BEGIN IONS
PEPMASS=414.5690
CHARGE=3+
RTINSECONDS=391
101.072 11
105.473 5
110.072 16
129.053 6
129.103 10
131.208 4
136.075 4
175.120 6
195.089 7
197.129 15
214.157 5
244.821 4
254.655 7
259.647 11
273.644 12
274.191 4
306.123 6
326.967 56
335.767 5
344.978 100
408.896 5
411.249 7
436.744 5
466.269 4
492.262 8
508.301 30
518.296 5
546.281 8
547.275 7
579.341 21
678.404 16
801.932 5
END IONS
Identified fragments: 508.301: y4; 579.341: y5; 678.404: y6; 110.072: imm H; 273.644: b5-18(2+); 101.072: a1; 546.281: b5-18; 492.262: y9-17(2+); 411.249: y3; 547.275: b5-17; 254.655: y4(2+); 175.120: y1; 436.744: y8(2+); 214.157: a2; 408.896: precursor-17(3+); 274.191: y2
Rank 1: QLQGHVAPHVR
Confidence: 99%
Also possible: -
Modifications: none
Calculated mass: 1240.6789 Da
Bond coverage: 7 of 10
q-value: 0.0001
Source protein: Glycerol-3-phosphate dehydrogenase [NAD(+)] 2, mitochondrial (GPD2, P41911)
Residues: 185-195
Species: Saccharomyces cerevisiae
Order not shown by the fragments: Q1-Q3, G4-H5

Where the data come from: The origin of the sample is Saccharomyces cerevisiae. Conditions of this sample: material: mitochondria; genotype: fmp40 deletion; method: Orbitrap Exploris 480, DDA positive mode. Enzyme used for proteolysis: trypsin. Acquired with HCD fragmentation.